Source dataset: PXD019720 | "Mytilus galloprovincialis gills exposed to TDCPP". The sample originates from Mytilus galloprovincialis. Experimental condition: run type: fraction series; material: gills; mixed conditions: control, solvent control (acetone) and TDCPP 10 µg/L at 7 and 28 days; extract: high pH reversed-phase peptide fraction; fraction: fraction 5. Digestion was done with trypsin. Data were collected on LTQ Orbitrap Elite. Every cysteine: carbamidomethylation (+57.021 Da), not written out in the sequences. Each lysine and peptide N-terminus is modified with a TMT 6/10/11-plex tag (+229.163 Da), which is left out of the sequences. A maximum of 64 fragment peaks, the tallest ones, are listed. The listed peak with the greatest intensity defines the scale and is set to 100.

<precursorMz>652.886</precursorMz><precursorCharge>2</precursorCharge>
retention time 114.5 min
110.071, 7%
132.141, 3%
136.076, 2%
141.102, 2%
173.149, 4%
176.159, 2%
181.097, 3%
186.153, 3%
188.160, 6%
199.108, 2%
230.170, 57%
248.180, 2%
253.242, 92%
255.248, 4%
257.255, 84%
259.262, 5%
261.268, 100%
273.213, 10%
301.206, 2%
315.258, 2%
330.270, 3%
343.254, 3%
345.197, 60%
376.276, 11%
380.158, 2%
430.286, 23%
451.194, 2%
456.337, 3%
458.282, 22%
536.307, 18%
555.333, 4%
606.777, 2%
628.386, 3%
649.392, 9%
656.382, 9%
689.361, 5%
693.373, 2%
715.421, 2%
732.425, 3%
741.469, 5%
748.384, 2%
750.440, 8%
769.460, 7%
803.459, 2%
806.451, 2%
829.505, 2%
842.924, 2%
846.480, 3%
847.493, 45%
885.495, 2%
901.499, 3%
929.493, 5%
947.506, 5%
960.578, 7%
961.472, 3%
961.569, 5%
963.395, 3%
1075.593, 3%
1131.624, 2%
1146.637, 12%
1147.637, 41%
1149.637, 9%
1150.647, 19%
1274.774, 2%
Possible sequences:
* DLPTLCK (prob. 99%)
Mods: only the fixed ones | Molecular formula: C52[13C]8H103N11[15N]2O16S | Backbone bonds with an ion: 6 of 6 | From protein: Apoptosis inhibitor 5 (MGAL_10B020153, A0A8B6H028) | Residues: 71-77 | Organism: Mytilus galloprovincialis | Residues the ladder does not order: none
Identified fragments:
110.071, 7% none
132.141, 3% none
136.076, 2% none
141.102, 2% none
173.149, 4% none
176.159, 2% none
181.097, 3% none
186.153, 3% none
188.160, 6% none
199.108, 2% none
230.170, 57% intact tag
248.180, 2% none
253.242, 92% none
255.248, 4% none
257.255, 84% none
259.262, 5% none
261.268, 100% none
273.213, 10% none
301.206, 2% none
315.258, 2% none
330.270, 3% none
343.254, 3% none
345.197, 60% b1
376.276, 11% y1
380.158, 2% none
430.286, 23% a2
451.194, 2% none
456.337, 3% none
458.282, 22% b2
536.307, 18% y2
555.333, 4% b3
606.777, 2% none
628.386, 3% a4
649.392, 9% y3
656.382, 9% b4
689.361, 5% none
693.373, 2% none
715.421, 2% none
732.425, 3% y4-H2O
741.469, 5% a5
748.384, 2% none
750.440, 8% y4
769.460, 7% b5
803.459, 2% none
806.451, 2% none
829.505, 2% none
842.924, 2% none
846.480, 3% none
847.493, 45% y5
885.495, 2% none
901.499, 3% a6
929.493, 5% b6
947.506, 5% none
960.578, 7% y6
961.472, 3% none
961.569, 5% none
963.395, 3% none
1075.593, 3% none
1131.624, 2% none
1146.637, 12% none
1147.637, 41% none
1149.637, 9% none
1150.647, 19% none
1274.774, 2% none